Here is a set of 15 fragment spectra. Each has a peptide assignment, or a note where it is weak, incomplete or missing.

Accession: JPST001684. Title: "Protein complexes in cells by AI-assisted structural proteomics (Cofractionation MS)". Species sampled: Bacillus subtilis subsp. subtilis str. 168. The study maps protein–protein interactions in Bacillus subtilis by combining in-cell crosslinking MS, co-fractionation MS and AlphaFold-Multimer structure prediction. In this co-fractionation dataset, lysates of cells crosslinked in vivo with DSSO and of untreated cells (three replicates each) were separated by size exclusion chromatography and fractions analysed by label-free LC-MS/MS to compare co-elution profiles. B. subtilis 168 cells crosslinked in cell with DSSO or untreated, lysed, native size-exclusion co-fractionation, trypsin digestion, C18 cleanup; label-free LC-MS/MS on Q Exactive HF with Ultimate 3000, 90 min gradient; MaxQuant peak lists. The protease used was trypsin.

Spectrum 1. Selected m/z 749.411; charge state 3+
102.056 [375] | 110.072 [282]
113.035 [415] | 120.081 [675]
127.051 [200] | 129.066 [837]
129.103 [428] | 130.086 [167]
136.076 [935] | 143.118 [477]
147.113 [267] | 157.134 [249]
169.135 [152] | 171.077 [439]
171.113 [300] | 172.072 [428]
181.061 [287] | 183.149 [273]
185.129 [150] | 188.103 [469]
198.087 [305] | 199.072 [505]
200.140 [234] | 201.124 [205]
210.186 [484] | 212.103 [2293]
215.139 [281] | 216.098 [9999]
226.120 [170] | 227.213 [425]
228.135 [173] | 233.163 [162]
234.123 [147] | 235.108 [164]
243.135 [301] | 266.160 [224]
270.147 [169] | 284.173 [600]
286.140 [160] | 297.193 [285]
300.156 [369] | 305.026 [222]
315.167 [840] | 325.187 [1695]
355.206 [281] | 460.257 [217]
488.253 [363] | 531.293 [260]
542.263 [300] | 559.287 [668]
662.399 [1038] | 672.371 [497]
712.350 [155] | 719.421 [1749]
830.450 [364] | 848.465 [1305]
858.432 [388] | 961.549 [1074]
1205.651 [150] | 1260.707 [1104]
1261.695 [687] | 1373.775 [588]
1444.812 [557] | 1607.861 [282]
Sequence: none found

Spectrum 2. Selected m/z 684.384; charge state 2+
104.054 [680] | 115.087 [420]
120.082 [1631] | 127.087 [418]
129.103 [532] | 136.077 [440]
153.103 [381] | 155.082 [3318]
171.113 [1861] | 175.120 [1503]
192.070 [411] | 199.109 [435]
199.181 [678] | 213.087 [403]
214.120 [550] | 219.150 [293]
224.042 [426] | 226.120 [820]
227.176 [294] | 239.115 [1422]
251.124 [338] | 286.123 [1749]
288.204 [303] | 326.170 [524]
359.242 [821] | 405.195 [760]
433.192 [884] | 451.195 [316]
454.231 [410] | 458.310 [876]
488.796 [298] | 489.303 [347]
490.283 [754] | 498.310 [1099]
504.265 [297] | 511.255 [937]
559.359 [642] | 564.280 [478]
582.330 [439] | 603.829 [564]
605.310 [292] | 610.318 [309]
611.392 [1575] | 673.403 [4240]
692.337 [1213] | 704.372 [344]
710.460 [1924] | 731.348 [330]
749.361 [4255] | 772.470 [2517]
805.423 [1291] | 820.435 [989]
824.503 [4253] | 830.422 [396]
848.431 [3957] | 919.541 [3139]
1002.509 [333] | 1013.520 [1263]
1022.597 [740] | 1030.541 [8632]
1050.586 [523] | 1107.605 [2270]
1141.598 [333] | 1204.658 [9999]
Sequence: unassigned

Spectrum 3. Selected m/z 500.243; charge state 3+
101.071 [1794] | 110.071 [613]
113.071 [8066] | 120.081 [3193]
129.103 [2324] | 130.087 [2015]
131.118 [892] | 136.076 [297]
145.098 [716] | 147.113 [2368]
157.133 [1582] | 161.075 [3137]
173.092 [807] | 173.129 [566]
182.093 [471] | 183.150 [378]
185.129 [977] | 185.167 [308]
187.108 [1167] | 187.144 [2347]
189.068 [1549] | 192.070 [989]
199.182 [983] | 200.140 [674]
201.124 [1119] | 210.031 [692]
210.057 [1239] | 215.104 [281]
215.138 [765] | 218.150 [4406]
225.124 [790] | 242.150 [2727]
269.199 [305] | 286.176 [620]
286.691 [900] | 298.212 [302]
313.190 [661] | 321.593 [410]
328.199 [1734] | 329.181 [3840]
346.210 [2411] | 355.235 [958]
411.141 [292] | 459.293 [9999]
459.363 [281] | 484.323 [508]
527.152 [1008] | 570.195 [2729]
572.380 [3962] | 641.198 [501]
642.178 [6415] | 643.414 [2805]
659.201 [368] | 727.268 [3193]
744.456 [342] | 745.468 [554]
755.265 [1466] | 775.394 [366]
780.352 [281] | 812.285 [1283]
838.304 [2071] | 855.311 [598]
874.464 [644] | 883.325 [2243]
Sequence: GMADQDITAILQAK plus an aluminium ion in place of three protons (+23.958 Da), site not determined
Probability correct: 90%
Assigned peaks: 101.071 [immonium Q], 129.103 [y1-H2O], 130.087 [y1-NH3], 145.098 [internal-TA-CO], 147.113 [y1], 157.133 [internal-AI-CO], 161.075 [a2], 173.092 [internal-TA], 185.129 [internal-AI], 187.144 [internal-IT-CO], 189.068 [b2], 200.140 [y2-H2O], 201.124 [y2-NH3], 215.138 [internal-IT], 218.150 [y2], 242.150 [internal-LQ], 286.176 [internal-ITA], 286.691 [y5^2], 298.212 [internal-AIL], 313.190 [internal-LQA], 328.199 [y3-H2O], 329.181 [y3-NH3], 346.210 [y3], 355.235 [internal-ILQ], 459.293 [y4], 527.152 [b5], 572.380 [y5], 642.178 [b6], 643.414 [y6], 727.268 [a7], 744.456 [y7], 755.265 [b7], 838.304 [b8-H2O]

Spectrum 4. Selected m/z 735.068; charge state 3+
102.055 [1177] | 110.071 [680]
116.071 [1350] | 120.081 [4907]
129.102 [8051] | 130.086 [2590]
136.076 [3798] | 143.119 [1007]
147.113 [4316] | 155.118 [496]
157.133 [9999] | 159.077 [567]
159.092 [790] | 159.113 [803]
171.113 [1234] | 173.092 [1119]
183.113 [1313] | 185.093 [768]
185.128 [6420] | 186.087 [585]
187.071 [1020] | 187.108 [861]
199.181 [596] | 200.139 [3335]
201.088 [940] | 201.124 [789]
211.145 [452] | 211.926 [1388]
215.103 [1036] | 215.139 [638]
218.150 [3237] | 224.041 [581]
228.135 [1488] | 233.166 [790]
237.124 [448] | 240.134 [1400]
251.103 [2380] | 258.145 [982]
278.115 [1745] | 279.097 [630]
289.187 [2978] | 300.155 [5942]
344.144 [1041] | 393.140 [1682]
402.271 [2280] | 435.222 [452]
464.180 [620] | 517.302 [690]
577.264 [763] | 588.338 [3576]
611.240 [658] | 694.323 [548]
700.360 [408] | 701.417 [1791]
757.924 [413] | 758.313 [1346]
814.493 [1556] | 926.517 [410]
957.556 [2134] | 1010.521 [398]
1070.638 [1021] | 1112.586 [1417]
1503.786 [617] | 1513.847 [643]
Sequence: LADYNIGEEKLE(me)LIADIAAK
Probability correct: 90%
Theoretical neutral mass: 2202.1784 Da
Assigned peaks: 102.055 [immonium E], 129.102 [y1-H2O], 130.086 [y1-NH3], 136.076 [immonium Y], 143.119 [internal-IG-CO], 147.113 [y1], 157.133 [a2], 159.077 [internal-AD-CO], 171.113 [internal-IG], 185.128 [b2], 187.071 [internal-AD], 200.139 [y2-H2O], 201.124 [y2-NH3], 218.150 [y2], 228.135 [internal-NI], 240.134 [internal-EK-H2O], 251.103 [internal-DY-CO], 258.145 [internal-EK], 278.115 [internal-YN], 279.097 [internal-DY], 289.187 [y3], 300.155 [b3], 393.140 [internal-DYN], 402.271 [y4], 464.180 [internal-ADYN], 517.302 [y5], 577.264 [b5], 588.338 [y6], 701.417 [y7], 814.493 [y8], 957.556 [y9], 1070.638 [y10], 1513.847 [y14]

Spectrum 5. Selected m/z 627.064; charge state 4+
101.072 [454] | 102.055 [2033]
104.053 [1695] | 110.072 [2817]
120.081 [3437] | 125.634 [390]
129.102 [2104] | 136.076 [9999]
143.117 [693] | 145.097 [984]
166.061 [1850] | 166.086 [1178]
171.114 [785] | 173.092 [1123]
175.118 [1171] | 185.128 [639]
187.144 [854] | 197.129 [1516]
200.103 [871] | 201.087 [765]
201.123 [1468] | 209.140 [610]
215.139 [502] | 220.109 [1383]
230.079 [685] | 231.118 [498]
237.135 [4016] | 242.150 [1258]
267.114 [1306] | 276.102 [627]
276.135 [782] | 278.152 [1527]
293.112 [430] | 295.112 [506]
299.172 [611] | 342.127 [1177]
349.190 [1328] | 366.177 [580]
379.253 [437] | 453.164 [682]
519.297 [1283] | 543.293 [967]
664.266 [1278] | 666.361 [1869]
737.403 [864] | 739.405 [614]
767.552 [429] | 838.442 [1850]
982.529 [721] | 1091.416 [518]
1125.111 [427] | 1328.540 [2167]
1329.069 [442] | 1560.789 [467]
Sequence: VHEAYHTEMNDILLTAFGLAMK as its M+1 isotope
Probability correct: 90%
Theoretical neutral mass: 2503.2240 Da
Assigned peaks: 102.055 [immonium E], 104.053 [immonium M], 110.072 [immonium H], 120.081 [immonium F], 129.102 [y1-H2O], 136.076 [immonium Y], 143.117 [internal-GL-CO], 145.097 [internal-TA-CO], 171.114 [internal-GL], 173.092 [internal-TA], 185.128 [internal-LA], 187.144 [internal-LT-CO], 197.129 [internal-LT-H2O], 201.087 [internal-EA], 209.140 [a2], 215.139 [internal-LT], 230.079 [internal-ND], 237.135 [b2], 242.150 [internal-GLA], 276.135 [internal-AFG], 278.152 [y2], 349.190 [y3], 366.177 [b3], 519.297 [y5], 664.266 [b11^2], 666.361 [y6], 737.403 [y7], 838.442 [y8]

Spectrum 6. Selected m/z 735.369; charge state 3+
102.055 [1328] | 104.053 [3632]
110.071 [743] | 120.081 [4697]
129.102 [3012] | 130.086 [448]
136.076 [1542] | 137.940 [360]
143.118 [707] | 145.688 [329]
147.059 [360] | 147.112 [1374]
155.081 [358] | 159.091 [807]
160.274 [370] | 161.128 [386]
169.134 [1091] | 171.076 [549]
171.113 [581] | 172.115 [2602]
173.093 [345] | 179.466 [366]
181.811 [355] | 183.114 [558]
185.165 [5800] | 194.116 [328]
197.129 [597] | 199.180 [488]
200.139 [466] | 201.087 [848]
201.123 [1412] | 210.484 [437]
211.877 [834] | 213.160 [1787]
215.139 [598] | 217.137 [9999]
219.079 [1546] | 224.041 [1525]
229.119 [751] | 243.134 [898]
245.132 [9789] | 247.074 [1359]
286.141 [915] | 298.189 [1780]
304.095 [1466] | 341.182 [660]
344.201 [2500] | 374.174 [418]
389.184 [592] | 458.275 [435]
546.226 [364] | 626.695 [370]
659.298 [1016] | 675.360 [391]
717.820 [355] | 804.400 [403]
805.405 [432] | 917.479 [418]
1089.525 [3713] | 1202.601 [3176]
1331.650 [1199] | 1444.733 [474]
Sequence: MLVLGDMLELGDLE(me)ETFHK
Probability correct: 30%
Alternatives: MLVLGDMLELGDLEE(me)TFHK [30%]
Localization is not certain.
Assigned peaks under the best match: 102.055 [immonium E], 104.053 [immonium M], 110.071 [immonium H], 120.081 [immonium F], 129.102 [y1-H2O], 130.086 [y1-NH3], 143.118 [internal-LG-CO], 147.112 [y1], 171.113 [internal-LG], 185.165 [internal-LV-CO], 201.123 [internal-DL-CO], 213.160 [internal-LV], 215.139 [internal-LE-CO], 217.137 [a2], 219.079 [internal-DM-CO], 229.119 [internal-DL], 243.134 [internal-LE], 245.132 [b2], 247.074 [internal-DM], 286.141 [internal-LGD], 304.095 [internal-GDM], 344.201 [b3], 374.174 [internal-MLE], 804.400 [y6], 917.479 [y7], 1089.525 [y9], 1202.601 [y10], 1331.650 [y11], 1444.733 [y12]

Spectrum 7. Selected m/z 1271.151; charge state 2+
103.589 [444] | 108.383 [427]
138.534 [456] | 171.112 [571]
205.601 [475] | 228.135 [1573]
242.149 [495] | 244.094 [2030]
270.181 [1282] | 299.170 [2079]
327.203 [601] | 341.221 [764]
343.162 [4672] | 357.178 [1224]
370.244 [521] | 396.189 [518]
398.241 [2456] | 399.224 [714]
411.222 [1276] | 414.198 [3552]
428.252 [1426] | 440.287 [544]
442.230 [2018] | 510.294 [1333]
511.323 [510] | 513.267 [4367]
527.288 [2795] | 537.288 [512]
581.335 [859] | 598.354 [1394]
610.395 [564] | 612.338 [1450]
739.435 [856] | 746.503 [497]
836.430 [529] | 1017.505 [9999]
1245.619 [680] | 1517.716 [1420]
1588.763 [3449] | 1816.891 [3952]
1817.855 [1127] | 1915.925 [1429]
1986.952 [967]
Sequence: VLDGAVAVLDAQSGVEPQ(deam)TETVWR
Probability correct: 75%
Assigned peaks: 228.135 [internal-GAV], 242.149 [internal-AVA], 244.094 [internal-DGA], 270.181 [internal-VAV], 299.170 [internal-GAVA], 341.221 [internal-AVAV], 343.162 [internal-DGAV], 357.178 [internal-LDGA], 399.224 [internal-AVLD], 1017.505 [y8], 1245.619 [y10], 1517.716 [y13], 1588.763 [y14], 1816.891 [y16], 1915.925 [y17], 1986.952 [y18]

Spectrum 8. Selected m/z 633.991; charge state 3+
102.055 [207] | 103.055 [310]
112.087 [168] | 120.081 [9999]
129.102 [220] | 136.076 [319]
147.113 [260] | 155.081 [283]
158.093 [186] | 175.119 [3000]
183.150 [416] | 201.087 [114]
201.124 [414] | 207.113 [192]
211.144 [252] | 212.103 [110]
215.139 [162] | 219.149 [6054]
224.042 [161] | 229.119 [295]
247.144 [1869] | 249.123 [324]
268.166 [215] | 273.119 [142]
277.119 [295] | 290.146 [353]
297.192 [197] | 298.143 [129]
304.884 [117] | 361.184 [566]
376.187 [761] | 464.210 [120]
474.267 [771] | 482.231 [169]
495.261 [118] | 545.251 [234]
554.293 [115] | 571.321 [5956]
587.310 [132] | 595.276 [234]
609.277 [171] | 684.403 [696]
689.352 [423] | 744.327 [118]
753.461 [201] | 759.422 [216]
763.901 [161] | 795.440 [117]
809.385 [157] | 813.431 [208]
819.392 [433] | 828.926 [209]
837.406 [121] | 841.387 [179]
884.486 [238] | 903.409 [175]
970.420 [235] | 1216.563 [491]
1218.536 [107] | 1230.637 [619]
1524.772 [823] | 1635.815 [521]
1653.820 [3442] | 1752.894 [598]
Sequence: unknown

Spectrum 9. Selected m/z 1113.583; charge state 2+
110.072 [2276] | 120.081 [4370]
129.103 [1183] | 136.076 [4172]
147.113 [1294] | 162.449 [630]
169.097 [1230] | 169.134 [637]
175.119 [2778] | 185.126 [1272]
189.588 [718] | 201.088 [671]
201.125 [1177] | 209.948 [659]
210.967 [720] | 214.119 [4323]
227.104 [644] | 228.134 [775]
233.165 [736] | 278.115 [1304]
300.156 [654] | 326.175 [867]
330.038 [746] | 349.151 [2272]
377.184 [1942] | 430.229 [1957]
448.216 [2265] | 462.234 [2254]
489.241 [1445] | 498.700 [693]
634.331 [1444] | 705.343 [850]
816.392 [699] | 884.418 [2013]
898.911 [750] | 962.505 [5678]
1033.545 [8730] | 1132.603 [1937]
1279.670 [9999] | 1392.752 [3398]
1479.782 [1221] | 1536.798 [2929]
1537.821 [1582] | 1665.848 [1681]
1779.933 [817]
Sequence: VNYALEGSIFVAGSAIQW(diox)LR
Probability correct: 85%
Theoretical neutral mass: 2225.1481 Da
Assigned peaks: 120.081 [immonium F], 136.076 [immonium Y], 175.119 [y1], 185.126 [internal-AL], 214.119 [b2], 228.134 [internal-VAG], 349.151 [internal-NYA], 377.184 [b3], 448.216 [b4], 462.234 [internal-NYAL], 489.241 [y3-NH3], 634.331 [y4], 816.392 [b8-H2O], 962.505 [y8], 1033.545 [y9], 1132.603 [y10], 1279.670 [y11], 1392.752 [y12], 1479.782 [y13], 1536.798 [y14], 1665.848 [y15]

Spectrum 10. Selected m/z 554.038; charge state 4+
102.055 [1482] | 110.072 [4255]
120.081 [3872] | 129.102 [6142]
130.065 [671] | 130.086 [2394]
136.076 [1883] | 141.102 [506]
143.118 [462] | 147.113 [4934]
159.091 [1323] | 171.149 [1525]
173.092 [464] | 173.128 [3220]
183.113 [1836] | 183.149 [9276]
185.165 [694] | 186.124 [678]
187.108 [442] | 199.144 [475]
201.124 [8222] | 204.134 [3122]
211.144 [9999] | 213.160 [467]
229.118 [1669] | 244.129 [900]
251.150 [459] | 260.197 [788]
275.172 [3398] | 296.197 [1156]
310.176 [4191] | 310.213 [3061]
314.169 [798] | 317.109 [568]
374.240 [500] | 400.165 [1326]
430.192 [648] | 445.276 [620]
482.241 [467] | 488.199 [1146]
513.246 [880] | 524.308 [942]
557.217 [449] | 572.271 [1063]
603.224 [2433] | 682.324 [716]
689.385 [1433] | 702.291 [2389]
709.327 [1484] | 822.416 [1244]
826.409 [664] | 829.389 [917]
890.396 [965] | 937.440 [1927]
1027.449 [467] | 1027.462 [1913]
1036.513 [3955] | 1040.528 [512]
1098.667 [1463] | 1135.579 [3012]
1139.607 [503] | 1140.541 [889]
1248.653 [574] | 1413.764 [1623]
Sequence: DLDRAN(deam)GFHLWVVSDNLLK
Probability correct: 40%
Assigned peaks: 110.072 [immonium H], 120.081 [immonium F], 129.102 [y1-H2O], 130.086 [y1-NH3], 147.113 [y1], 159.091 [immonium W], 201.124 [a2], 229.118 [b2], 260.197 [y2], 317.109 [internal-SDN], 430.192 [internal-SDNL], 482.241 [b4-H2O], 689.385 [y6], 890.396 [b8], 1027.462 [b9], 1140.541 [b10]

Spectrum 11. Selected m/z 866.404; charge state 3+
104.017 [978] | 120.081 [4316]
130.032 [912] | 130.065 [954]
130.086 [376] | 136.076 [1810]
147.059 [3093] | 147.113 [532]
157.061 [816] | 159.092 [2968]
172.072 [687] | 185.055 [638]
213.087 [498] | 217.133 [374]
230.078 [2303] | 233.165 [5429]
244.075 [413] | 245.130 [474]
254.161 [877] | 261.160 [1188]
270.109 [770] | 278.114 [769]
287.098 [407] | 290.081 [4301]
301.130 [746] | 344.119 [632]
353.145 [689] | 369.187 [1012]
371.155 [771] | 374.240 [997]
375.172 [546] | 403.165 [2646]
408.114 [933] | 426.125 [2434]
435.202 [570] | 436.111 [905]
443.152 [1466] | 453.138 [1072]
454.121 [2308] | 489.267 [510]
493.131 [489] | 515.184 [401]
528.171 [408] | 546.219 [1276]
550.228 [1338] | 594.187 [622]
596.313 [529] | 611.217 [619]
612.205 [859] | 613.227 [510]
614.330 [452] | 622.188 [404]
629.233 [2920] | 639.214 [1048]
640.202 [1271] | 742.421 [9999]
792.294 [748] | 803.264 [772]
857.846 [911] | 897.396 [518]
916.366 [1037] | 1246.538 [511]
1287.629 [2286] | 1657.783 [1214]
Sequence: FIC[+71.0371]DIYNPDGTPFEGDPRN[+0.9840]NLK
Probability correct: 85%
Assigned peaks: 120.081 [immonium F], 130.086 [y1-NH3], 136.076 [immonium Y], 147.113 [y1], 233.165 [a2], 261.160 [b2], 270.109 [internal-PDG], 369.187 [internal-DPR], 371.155 [internal-PDGT], 374.240 [y3], 403.165 [internal-IC[+71.0371]D], 435.202 [b3], 489.267 [y4], 546.219 [internal-PFEGD], 550.228 [b4], 596.313 [internal-PRN[+0.9840]NL], 742.421 [y6], 1287.629 [y11], 1657.783 [y15]

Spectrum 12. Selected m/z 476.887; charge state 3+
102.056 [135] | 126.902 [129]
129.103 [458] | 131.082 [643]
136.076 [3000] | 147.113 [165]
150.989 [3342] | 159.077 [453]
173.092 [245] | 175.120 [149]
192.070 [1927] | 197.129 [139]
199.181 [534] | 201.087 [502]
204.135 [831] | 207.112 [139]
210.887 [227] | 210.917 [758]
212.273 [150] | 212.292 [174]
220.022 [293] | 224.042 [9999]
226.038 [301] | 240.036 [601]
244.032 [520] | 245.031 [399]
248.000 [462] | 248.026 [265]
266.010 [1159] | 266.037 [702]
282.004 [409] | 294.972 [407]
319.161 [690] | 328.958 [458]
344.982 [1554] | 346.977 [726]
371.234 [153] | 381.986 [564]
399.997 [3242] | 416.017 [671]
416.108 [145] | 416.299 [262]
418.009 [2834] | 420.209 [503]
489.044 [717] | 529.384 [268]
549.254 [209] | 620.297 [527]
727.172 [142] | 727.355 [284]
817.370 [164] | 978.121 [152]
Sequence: SATSIDAYAETN(deam)GK
Probability correct: 95%
Theoretical neutral mass: 1427.6416 Da
Assigned peaks: 102.056 [immonium E], 129.103 [y1-H2O], 131.082 [a2], 136.076 [immonium Y], 147.113 [y1], 159.077 [b2], 204.135 [y2], 319.161 [y3], 420.209 [y4], 549.254 [y5], 620.297 [y6]

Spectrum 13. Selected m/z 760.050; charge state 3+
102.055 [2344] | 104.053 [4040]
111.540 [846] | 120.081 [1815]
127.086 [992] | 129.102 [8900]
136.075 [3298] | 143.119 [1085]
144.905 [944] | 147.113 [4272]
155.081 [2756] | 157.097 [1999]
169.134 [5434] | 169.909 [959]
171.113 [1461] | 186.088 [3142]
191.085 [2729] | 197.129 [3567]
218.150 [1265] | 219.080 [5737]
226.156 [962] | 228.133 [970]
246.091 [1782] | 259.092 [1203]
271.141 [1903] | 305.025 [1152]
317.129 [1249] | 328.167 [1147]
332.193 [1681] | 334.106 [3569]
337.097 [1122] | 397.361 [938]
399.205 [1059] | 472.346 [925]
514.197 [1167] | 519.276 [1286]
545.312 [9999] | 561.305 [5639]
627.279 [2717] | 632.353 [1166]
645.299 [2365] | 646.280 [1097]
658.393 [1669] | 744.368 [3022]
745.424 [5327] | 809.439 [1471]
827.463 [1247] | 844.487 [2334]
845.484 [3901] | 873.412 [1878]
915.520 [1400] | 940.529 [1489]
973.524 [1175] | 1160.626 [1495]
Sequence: M(ox)ADPTIVEEIMNAVSIPVMAK as its M+3 isotope
Probability correct: 80%
Alternatives: M(ox)ADPTIVEEIMN(deam)AVSIPVMAK as its M+2 isotope [10%]
The 1 Da shift has two readings: isotope or deamidation.
Assigned peaks under the best match: 102.055 [immonium E], 104.053 [immonium M], 129.102 [y1-H2O], 143.119 [internal-AV-CO], 147.113 [y1], 155.081 [b2-CH4SO], 169.134 [internal-PV-CO], 171.113 [internal-AV], 186.088 [internal-NA], 191.085 [a2], 197.129 [internal-PV], 218.150 [y2], 219.080 [b2], 246.091 [internal-MN], 259.092 [internal-EE], 317.129 [internal-MNA], 328.167 [internal-PVM], 334.106 [b3], 399.205 [internal-PVMA], 514.197 [b5-H2O], 545.312 [y5], 627.279 [b6-H2O], 645.299 [b6], 658.393 [y6], 744.368 [b7], 745.424 [y7], 827.463 [y8-NH3], 844.487 [y8], 845.484 [y8 iso1], 873.412 [b8], 915.520 [y9], 1160.626 [y11]

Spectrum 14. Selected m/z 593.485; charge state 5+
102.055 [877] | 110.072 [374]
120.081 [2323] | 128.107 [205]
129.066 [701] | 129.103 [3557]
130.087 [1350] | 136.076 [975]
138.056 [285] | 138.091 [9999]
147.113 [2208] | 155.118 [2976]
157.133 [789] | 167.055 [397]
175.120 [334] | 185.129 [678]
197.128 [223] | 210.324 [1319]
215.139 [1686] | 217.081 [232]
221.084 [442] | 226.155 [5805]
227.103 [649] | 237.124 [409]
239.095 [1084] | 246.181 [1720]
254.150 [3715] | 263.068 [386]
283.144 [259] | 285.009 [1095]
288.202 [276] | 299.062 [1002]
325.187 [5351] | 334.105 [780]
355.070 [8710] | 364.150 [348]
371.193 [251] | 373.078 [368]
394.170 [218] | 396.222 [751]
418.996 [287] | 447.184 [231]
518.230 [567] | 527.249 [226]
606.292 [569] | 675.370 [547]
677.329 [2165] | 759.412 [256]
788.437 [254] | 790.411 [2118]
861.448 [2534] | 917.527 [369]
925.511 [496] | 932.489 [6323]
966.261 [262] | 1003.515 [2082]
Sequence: LAM(ox)DAASSEFYNKEDGKYHLSGEGVVK as its M+2 isotope
Probability correct: 90%
Theoretical neutral mass: 2960.3862 Da
Assigned peaks: 102.055 [immonium E], 110.072 [immonium H], 120.081 [immonium F], 129.103 [y1-H2O], 130.087 [y1-NH3], 136.076 [immonium Y], 147.113 [y1], 157.133 [a2], 185.129 [b2], 246.181 [y2], 447.184 [b4], 518.230 [b5], 675.370 [y7], 925.511 [y9]

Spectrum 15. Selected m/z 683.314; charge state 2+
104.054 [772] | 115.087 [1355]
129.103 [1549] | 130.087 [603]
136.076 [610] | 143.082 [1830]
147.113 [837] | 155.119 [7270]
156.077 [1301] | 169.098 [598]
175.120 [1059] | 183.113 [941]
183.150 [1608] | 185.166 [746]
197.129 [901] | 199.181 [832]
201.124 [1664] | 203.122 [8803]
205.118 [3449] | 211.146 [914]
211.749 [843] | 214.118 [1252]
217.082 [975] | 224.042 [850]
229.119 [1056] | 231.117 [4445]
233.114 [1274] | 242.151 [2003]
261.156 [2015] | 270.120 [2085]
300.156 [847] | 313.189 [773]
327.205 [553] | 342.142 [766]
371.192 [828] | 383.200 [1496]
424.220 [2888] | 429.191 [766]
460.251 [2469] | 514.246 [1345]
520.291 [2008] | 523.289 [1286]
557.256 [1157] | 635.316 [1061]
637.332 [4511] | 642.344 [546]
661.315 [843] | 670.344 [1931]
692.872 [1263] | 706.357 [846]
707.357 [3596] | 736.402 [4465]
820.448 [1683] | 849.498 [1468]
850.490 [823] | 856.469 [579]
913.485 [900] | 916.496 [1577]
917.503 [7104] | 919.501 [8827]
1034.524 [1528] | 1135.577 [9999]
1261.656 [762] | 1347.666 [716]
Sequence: AGVTDNFFMIGGH
Probability correct: 75%
Assigned peaks: 104.054 [immonium M], 156.077 [y1], 270.120 [y3], 383.200 [y4], 514.246 [y5], 661.315 [y6]